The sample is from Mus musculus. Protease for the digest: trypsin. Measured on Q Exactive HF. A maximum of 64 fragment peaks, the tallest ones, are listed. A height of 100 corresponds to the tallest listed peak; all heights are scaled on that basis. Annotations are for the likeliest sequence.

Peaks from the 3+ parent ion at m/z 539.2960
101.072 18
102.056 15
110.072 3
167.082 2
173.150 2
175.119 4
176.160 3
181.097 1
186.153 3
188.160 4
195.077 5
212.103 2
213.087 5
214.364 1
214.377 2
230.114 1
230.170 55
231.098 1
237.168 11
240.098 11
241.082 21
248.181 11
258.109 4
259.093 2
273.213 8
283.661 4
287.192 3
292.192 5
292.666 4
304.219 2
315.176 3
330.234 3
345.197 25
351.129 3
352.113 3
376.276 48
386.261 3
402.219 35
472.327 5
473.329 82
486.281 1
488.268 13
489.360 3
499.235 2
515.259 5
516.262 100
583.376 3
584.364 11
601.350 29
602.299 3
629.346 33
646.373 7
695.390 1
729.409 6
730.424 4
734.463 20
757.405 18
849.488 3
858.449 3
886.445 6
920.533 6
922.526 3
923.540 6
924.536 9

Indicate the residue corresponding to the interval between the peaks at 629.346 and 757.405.
The match is glutamine (Q): gap 128.059, residue mass 128.059.

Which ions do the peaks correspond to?
- b3, 516.262
- y2, 473.329
- cleaved tag, 230.170
- y1, 376.276
- b2, 402.219
- b4, 629.346
- a4, 601.350
- internal-EE-H2O, 241.082
- Imm-Q, 101.072
- b5, 757.405
- Imm-E, 102.056
- a3, 488.268
- internal-QE-H2O, 240.098
- y3-NH3, 584.364
- y2++, 237.168
- a5, 729.409
- b6, 886.445
- internal-QE, 258.109
- y4, 730.424
- y3-H2O, 583.376
- b1, 287.192
- a6, 858.449
- b3-NH3, 499.235
- internal-EE, 259.093
- internal-EE-CO, 231.098
- internal-QE-CO, 230.114

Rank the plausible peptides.
  (+229.16)-GDNLQEEQPK(+229.16) - 99%

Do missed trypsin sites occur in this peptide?
Missed sites: 0.